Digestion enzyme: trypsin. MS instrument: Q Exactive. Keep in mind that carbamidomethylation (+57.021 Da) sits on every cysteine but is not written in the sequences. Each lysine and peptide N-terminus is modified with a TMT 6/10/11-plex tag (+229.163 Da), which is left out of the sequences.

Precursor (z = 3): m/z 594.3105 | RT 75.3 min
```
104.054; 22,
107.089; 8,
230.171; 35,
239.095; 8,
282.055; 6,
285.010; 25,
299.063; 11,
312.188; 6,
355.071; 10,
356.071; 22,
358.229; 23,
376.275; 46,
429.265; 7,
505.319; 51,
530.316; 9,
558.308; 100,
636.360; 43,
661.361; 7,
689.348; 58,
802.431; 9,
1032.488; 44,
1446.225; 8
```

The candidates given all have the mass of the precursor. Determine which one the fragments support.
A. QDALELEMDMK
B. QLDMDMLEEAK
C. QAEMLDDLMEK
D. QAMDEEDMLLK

C. Ion matches (b and y): 2 for A, 2 for B, 9 for C and 3 for D.

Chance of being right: 99%
Assignments:
- 104.05: imm M
- 230.17: tag ion
- 358.23: b1
- 376.28: y1
- 429.27: b2
- 505.32: y2
- 530.32: a3
- 558.31: b3
- 636.36: y3
- 689.35: b4
- 802.43: b5
- 1032.49: b7